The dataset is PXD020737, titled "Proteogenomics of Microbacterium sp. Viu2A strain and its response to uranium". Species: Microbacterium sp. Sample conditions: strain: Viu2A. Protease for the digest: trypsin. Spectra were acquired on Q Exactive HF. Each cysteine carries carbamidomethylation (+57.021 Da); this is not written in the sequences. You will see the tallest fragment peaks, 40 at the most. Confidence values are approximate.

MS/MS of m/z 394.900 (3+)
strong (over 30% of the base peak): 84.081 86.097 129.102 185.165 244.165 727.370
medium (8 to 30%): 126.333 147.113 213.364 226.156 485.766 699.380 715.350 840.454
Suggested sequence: VIVRPSGTEPK, probability 90%
Molecular formula: C52H91N15O16
Theoretical neutral mass: 1181.6768 Da
Intensity explained: 84%
Backbone bonds with an ion: 4 of 10
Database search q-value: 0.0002
Observed mass: 1181.678 Da
Order not shown by the fragments: V1-I2, V3-R4, P5-E9
Marked peaks: 147.113 = y(1) | 244.165 = y(2) | 715.350 = y(7) | 485.766 = y(9)^2 | 129.102 = y(1)-H2O | 226.156 = b(4)-NH3^2 | 185.165 = a(2) | 84.081 = imm(K-NH3) | 86.097 = imm(L/I)